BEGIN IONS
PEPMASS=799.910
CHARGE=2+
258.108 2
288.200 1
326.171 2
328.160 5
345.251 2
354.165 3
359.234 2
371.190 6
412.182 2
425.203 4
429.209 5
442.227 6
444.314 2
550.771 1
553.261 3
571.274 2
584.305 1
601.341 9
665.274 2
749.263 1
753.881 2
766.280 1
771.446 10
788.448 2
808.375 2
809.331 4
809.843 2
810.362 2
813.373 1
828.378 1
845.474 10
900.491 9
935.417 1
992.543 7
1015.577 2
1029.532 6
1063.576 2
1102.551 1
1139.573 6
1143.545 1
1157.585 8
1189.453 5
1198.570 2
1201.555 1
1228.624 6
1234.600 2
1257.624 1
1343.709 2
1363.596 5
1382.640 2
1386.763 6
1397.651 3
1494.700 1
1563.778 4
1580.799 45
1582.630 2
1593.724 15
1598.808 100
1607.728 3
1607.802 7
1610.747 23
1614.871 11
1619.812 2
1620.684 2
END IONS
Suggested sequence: QELAQEEGINQALR
Reliability: 99%
Mods: none
Explained intensity: 47%
Bond coverage: 9 of 13
Precursor neutral mass: 1597.805 Da
Fragment annotation: b2 (258.108); y2 (288.200); b3-NH3 (354.165); y3 (359.234); b3 (371.190); b4-NH3 (425.203); b4 (442.227); b5-NH3 (553.261); y5-NH3 (584.305); y5 (601.341); y7 (771.446); b7-H2O (810.362); b7 (828.378); y8 (900.491); y9 (1029.532); y10-H2O (1139.573); y10 (1157.585); y11 (1228.624); precursor (1598.808)

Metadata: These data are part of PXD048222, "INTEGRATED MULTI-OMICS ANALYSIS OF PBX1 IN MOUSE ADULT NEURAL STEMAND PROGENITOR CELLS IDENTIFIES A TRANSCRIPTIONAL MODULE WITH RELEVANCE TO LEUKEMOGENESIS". Sample organism: Mus musculus. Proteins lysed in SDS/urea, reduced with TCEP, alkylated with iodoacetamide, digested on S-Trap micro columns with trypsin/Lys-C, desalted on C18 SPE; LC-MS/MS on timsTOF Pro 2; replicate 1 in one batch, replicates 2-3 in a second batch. The protein sample was treated with trypsin for digestion. The experiment used timsTOF Pro 2 as its mass spectrometer. Charge deconvolution was applied to those fragments whose charge was readable.